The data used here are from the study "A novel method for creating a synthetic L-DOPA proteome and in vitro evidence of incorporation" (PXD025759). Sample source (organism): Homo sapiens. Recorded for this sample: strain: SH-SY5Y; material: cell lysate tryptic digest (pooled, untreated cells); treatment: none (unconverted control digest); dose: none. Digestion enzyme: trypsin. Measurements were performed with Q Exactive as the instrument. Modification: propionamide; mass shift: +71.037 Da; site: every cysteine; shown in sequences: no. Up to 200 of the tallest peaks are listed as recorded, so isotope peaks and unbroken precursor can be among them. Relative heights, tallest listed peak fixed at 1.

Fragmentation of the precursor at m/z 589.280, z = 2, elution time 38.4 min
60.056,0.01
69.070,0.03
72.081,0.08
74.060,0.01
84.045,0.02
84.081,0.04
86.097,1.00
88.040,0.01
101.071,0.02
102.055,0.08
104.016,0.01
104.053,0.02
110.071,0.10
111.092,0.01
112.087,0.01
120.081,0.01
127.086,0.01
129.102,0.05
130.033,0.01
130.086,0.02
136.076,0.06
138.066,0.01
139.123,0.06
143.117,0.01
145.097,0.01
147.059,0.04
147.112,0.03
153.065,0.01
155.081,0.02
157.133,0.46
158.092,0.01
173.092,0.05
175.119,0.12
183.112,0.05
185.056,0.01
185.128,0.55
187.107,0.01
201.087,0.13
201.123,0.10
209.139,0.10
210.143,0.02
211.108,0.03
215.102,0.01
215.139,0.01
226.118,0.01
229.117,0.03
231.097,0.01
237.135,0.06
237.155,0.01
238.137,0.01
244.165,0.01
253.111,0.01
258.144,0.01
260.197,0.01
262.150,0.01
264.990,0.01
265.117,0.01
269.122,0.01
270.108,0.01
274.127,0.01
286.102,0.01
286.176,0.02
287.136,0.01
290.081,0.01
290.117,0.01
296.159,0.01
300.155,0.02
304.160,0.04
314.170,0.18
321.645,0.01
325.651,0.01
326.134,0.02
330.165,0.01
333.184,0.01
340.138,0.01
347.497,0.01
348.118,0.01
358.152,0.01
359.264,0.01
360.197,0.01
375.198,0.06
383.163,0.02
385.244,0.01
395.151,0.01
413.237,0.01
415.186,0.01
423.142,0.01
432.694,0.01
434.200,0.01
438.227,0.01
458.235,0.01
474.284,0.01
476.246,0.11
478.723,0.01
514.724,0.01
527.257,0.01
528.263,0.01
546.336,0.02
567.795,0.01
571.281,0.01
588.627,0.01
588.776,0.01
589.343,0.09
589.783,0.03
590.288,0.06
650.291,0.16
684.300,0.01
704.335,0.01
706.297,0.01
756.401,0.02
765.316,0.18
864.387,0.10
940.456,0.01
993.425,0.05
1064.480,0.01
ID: IAEVDCTAER, probability 99%
Theoretical neutral mass: 1176.5445 Da; Explained intensity: 75%; Backbone bonds with an ion: 8 of 9; Taxon: Homo sapiens; Neutral mass: 1176.545 Da; Stretches of unproven order: I1-A2
Marked peaks:
86.097	Imm-L/I
185.128	b2
157.133	a2
314.170	b3
765.316	y6
650.291	y5
201.087	AE internal
175.119	y1
476.246	y4
864.387	y7
201.123	EV-CO internal
102.055	Imm-E
72.081	Imm-V
375.198	y3
993.425	y8
173.092	TA internal
304.160	y2
229.117	EV internal
211.108	EV-H2O internal
286.176	a3
84.045	Imm-E-H2O
155.081	TA-H2O internal
300.155	AEV internal
383.163	y6²⁺
74.060	Imm-T
290.081	DC internal
88.040	Imm-D
112.087	Imm-R-NH3
187.107	VD-CO internal
325.651	y5²⁺
215.102	VD internal
158.092	y1-NH3
385.244	a4
432.694	y7²⁺
296.159	b3-H2O
684.300	b6-H2O
413.237	b4
145.097	TA-CO internal
287.136	y2-NH3
458.235	y4-H2O